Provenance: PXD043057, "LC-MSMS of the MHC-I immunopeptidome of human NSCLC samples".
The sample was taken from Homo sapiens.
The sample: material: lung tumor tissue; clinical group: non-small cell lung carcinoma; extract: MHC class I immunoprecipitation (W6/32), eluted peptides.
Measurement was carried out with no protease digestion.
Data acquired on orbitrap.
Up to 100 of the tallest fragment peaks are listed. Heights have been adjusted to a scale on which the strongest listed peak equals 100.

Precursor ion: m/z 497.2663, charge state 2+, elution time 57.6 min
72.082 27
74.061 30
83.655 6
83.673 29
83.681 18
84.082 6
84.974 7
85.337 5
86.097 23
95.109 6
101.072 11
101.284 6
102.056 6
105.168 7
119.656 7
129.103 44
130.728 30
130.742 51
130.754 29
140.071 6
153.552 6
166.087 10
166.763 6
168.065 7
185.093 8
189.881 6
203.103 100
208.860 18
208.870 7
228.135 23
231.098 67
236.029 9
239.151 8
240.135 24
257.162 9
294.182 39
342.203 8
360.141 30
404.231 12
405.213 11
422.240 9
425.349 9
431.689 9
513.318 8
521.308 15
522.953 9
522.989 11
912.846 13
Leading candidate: TEEIVQKF (99%)
Chemical formula: C45H72N10O15
Monoisotopic mass: 992.5179 Da
Intensity explained: 52%
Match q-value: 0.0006
Source protein: Peroxisomal carnitine O-octanoyltransferase (CROT, Q9UKG9)
Position in protein: 51-58
Taxon: Homo sapiens
Precursor neutral mass: 992.518 Da
Fragment annotation: 72.082 [immonium V], 74.061 [a1], 84.082 [immonium K-NH3], 86.097 [immonium L/I], 101.072 [immonium Q], 102.056 [immonium E], 166.087 [y1], 203.103 [a2], 228.135 [internal VQ], 231.098 [b2], 257.162 [internal QK], 294.182 [y2], 342.203 [internal EIV], 360.141 [b3], 404.231 [y3-H2O], 405.213 [y3-NH3], 422.240 [y3], 521.308 [y4]